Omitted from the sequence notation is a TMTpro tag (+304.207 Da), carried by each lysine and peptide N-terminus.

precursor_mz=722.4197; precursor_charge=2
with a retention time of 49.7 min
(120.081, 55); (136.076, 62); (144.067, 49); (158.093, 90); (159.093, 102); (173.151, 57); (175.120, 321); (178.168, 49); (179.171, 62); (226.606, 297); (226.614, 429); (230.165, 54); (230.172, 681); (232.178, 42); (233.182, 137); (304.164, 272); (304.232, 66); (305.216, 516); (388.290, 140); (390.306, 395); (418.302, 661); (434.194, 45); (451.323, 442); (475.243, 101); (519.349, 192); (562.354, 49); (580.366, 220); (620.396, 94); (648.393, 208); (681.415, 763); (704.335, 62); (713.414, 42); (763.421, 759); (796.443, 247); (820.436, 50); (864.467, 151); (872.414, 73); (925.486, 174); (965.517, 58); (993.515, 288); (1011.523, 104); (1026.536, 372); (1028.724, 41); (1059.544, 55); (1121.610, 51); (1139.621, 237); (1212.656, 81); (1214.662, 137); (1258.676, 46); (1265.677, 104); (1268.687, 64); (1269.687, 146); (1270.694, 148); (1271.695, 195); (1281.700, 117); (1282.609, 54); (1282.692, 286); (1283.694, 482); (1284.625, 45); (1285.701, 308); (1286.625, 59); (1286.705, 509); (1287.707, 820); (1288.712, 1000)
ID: LTEDTEK, high, 99%
Modifications: only the fixed ones | Elemental formula: C50[13C]14H108N10[15N]4O22 | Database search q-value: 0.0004 | Protein: Ankyrin-2 (Ank2, Q8C8R3) | Protein positions: 2118-2124 | Taxon: Mus musculus | Precursor neutral mass: 1442.825 Da
Assignments: cleaved tag 305.216; a1 390.306; b1 418.302; y1 451.323; b2 519.349; y2-H2O 562.354; y2 580.366; a3 620.396; b3 648.393; y3 681.415; precursor-H2O++ 713.414; b4 763.421; y4 796.443; b5 864.467; y5 925.486; a6 965.517; b6 993.515; y6 1026.536

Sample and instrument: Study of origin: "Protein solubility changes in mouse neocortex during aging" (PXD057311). Species of origin: Mus musculus. The sample: run type: fraction series; material: neocortex; fraction: basic pH fraction 54. Digestion protease: trypsin. Mass spectrometer: Orbitrap Exploris 480. Fragmentation method: HCD.